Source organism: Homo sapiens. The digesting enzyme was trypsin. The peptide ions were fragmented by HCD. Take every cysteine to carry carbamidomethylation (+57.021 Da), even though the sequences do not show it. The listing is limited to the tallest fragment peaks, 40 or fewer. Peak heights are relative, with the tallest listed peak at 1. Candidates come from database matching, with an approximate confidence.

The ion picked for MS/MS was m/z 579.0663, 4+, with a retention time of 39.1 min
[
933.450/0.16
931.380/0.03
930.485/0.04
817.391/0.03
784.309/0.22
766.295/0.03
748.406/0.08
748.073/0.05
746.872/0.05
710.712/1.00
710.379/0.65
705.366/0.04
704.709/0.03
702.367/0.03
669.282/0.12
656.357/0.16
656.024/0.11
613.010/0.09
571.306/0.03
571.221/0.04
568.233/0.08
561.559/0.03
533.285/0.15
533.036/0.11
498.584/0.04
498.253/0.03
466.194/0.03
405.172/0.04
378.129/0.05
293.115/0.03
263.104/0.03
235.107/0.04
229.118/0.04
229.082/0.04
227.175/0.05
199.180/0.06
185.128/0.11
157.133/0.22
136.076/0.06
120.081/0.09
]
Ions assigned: 613.010 [y15+++], 656.024 [y16+++], 710.379 [y17+++], 533.036 [y17++++], 748.073 [y18+++], 185.128 [b2], 157.133 [a2], 136.076 [imm. Y], 533.285 [y17++++ isotope], 656.357 [y16+++ isotope], 710.712 [y17+++ isotope], 748.406 [y18+++ isotope]
Plausible peptides: {"ALYEALKENEKLHKEIEQK": "low, 60%"}